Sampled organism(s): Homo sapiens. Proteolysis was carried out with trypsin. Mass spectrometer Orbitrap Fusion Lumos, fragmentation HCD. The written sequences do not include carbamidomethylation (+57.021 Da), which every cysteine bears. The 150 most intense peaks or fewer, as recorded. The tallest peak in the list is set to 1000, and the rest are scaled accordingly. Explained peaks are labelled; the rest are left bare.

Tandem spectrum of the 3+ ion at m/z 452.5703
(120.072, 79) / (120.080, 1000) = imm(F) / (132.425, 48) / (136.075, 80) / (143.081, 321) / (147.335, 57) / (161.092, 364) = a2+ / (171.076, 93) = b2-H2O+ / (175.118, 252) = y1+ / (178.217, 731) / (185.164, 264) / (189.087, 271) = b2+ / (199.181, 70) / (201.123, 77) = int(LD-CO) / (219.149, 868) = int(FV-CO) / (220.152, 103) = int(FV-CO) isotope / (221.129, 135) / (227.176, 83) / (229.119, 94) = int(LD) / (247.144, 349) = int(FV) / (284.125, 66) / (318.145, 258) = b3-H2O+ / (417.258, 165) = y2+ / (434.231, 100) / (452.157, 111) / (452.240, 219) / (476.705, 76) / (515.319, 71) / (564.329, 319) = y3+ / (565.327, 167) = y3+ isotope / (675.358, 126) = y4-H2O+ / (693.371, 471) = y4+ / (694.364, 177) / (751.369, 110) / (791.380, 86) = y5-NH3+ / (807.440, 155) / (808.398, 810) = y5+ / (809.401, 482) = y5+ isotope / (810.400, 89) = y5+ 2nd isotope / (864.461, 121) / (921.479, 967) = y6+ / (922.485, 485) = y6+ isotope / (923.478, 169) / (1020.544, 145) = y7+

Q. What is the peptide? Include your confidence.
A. STFVLDEFK(+114.04)R
Conf.: confident

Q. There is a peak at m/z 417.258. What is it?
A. Assignment for m/z 417.258: y2+, i.e. the last 2 residues (KR), charge 1+.